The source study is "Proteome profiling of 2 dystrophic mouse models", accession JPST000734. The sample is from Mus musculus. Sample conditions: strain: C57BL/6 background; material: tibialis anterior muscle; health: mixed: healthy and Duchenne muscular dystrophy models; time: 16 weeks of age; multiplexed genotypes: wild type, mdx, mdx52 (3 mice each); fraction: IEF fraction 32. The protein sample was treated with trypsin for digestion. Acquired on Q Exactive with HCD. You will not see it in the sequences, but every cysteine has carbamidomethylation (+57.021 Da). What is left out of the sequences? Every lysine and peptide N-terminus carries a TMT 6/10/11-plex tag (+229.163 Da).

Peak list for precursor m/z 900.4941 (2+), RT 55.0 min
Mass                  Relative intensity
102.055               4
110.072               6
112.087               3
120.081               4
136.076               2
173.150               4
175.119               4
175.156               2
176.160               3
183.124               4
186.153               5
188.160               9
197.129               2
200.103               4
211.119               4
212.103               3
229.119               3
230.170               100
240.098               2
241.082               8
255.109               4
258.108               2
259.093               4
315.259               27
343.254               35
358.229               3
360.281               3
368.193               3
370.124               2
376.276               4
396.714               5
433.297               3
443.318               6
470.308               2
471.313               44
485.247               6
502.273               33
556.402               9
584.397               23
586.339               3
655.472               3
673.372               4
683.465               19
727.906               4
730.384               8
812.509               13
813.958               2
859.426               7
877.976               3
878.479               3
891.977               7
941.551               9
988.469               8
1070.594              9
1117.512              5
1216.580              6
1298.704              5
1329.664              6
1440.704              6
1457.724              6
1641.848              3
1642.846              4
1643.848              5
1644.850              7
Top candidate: LR[+0.9840]QLAEEDLAQQR (prob. 85%); alternatively LRQ[+0.9840]LAEEDLAQQR (prob. 10%)
Modified residues: citrullination on R2; Chemical formula: C73[13C]4H131N22[15N]O26; Theoretical neutral mass: 1798.9740 Da; Precursor mass error: -0.2 ppm; Protein match: Plectin (Plec, Q9QXS1); Taxon: Mus musculus; Precursor neutral mass: 1798.974 Da; Residues the ladder does not order: R2-A5, D8-L9, A10-Q12
Marked peaks (top candidate):
tag ion 230.17
b1 343.25
y4 502.27
a1 315.26
b5 812.51
b7 1070.59
b6 941.55
y6 730.38
y8 988.47
y7 859.43
precursor-NH3^2 891.98
y4-NH3 485.25
y12-NH3 1440.70
y12 1457.72
b9 1298.70
y1 175.12
imm E 102.06
imm R-NH3 112.09